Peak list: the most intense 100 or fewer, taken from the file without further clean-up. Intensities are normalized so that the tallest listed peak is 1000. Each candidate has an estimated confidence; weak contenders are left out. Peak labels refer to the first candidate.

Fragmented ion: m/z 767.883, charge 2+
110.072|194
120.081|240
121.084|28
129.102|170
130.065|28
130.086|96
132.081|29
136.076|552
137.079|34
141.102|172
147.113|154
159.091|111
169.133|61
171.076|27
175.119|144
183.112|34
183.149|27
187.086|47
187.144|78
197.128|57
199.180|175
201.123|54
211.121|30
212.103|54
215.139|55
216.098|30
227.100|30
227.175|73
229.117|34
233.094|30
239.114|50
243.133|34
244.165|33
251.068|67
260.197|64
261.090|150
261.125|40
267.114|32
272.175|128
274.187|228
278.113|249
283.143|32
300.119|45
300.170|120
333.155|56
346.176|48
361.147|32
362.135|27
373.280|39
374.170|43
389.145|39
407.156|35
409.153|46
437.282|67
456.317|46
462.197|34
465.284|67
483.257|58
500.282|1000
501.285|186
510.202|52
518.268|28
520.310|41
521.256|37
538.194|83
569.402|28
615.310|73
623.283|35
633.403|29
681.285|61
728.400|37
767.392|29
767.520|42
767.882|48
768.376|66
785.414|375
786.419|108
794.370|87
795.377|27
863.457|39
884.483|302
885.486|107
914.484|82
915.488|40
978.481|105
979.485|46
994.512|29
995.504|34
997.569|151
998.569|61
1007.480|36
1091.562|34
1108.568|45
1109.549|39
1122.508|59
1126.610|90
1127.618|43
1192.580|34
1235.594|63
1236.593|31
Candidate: no peptide assigned

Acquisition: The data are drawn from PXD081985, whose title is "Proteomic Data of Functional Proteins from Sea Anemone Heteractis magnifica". Proteins were subjected to digestion with trypsin. The instrument was Q Exactive, and the fragmentation method was HCD.